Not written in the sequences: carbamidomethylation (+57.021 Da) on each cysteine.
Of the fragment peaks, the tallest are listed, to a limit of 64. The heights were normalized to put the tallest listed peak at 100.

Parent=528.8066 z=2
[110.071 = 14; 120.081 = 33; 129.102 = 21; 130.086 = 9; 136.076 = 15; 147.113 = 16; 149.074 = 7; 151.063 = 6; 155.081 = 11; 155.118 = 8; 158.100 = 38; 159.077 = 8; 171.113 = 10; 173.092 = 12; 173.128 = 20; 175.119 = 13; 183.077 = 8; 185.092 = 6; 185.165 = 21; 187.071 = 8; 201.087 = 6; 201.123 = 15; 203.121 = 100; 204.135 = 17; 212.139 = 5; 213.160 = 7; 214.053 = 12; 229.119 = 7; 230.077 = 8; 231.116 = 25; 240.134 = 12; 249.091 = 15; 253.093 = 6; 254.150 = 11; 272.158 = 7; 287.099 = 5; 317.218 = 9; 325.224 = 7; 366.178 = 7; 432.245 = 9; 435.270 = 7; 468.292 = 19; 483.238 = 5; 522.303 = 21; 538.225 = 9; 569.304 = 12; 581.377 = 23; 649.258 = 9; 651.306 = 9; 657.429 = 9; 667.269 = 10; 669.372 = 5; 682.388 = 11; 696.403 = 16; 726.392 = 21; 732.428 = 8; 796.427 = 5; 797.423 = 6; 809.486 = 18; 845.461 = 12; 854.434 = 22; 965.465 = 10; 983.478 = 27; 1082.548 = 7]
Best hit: NDGIAILVGGK
Est. probability: 80%
Could also be: none of these - 20%
Measured neutral mass: 1055.599 Da
Annotation: {"129.102": "y1-H2O", "130.086": "y1-NH3", "147.113": "y1", "204.135": "y2", "230.077": "b2", "287.099": "b3", "657.429": "y7"}

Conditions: Protease for the digest: trypsin. These are HCD spectra acquired on Orbitrap Exploris 480.